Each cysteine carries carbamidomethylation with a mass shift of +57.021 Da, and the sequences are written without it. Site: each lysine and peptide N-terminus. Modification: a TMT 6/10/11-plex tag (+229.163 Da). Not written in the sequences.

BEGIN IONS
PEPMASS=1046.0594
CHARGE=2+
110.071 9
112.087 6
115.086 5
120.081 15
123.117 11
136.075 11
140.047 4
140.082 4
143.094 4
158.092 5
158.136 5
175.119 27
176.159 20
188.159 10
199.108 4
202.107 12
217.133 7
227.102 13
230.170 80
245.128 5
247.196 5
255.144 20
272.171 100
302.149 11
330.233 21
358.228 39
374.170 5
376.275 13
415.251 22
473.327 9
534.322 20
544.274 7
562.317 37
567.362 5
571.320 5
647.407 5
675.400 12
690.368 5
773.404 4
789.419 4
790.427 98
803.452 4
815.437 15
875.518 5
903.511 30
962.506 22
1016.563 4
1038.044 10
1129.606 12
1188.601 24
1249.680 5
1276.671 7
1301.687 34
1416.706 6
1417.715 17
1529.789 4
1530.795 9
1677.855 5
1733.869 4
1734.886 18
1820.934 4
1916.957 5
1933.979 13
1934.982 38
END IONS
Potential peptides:
1. QGFIDLPEFPFGLEPR [0.99]
Precursor mass error: +0.1 ppm
Bonds covered: 11 of 15
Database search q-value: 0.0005
Source protein: Hcy-binding domain-containing protein (NEMVEDRAFT_v1g236455, A7RLS1)
Observed mass: 2090.104 Da
Order taken from the database: P7-E8, P10-F11, G12-E14
Ions assigned: y1 +R 175.12, y2 +P 272.17, y5 +GLE 571.32, y7 +PF 815.44, y8 +F 962.51, y10 +PE 1188.60, y11 +L 1301.69, y12 +D 1416.71, y13 +I 1529.79, b1 +Q 358.23, b2 +G 415.25, b3 +F 562.32, b4 +I 675.40, b5 +D 790.43, b6 +L 903.51, b8 +PE 1129.61, b9 +F 1276.67, y1-NH3 158.09, y2-NH3 255.14, b5-NH3 773.40, a1 330.23, a3 534.32, a4 647.41, a6 875.52, internal PE-CO 199.11, internal FP-CO 217.13, internal PE 227.10, internal FP 245.13, internal PFG 302.15, internal PEF 374.17, internal PFGLE 544.27, immonium R-NH3 112.09, immonium F 120.08, intact tag 230.17

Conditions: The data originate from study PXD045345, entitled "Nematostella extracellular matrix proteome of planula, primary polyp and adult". Organism(s): Nematostella vectensis. Sample details: material: decellularized mesoglea (extracellular matrix). Digestion enzyme: trypsin. These spectra were measured on Q Exactive.